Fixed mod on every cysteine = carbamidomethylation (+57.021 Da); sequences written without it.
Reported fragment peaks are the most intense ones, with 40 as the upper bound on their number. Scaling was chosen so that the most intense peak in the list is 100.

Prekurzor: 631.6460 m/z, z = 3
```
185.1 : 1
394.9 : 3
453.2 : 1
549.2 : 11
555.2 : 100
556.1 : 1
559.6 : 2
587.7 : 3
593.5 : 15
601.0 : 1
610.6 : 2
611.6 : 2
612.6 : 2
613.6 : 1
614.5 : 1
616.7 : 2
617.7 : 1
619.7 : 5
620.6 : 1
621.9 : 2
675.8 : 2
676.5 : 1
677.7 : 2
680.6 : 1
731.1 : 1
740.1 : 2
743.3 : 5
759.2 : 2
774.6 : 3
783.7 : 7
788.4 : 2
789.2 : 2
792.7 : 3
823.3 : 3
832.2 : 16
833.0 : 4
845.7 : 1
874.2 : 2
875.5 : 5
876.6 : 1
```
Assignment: DDPSQKPHLTSFMVYK, probability 99%
Elemental formula: C85H129N21O26S | Calculated mass: 1891.9138 Da | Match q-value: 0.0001 | Measured neutral mass: 1891.916 Da | Order not fixed by the main ion series: P3-S4, Q5-L9, T10-F12, M13-V14
Marked peaks:
```
185.1 : 1 "unassigned"
394.9 : 3 "unassigned"
453.2 : 1 "unassigned"
549.2 : 11 "y(14)-H2O+++"
555.2 : 100 "y(14)+++"
556.1 : 1 "unassigned"
559.6 : 2 "unassigned"
587.7 : 3 "unassigned"
593.5 : 15 "y(15)+++"
601.0 : 1 "unassigned"
610.6 : 2 "unassigned"
611.6 : 2 "unassigned"
612.6 : 2 "unassigned"
613.6 : 1 "unassigned"
614.5 : 1 "unassigned"
616.7 : 2 "unassigned"
617.7 : 1 "unassigned"
619.7 : 5 "unassigned"
620.6 : 1 "unassigned"
621.9 : 2 "unassigned"
675.8 : 2 "unassigned"
676.5 : 1 "unassigned"
677.7 : 2 "b(12)++"
680.6 : 1 "unassigned"
731.1 : 1 "unassigned"
740.1 : 2 "y(12)++"
743.3 : 5 "unassigned"
759.2 : 2 "unassigned"
774.6 : 3 "unassigned"
783.7 : 7 "unassigned"
788.4 : 2 "unassigned"
789.2 : 2 "unassigned"
792.7 : 3 "b(14)++"
823.3 : 3 "unassigned"
832.2 : 16 "y(14)++"
833.0 : 4 "unassigned"
845.7 : 1 "unassigned"
874.2 : 2 "b(15)++"
875.5 : 5 "y(7)"
876.6 : 1 "y(7) 13C"
```

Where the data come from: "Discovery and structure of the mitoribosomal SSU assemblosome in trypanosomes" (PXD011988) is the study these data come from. Organism of origin: Trypanosoma brucei brucei TREU927. Conditions of this sample: strain: TREU927; material: affinity-purified mitoribosomal small subunit assembly intermediate. Proteins were cut into peptides with trypsin. Run on LTQ Orbitrap Elite. Fragments were measured at unit resolution, so match them within 0.5 m/z.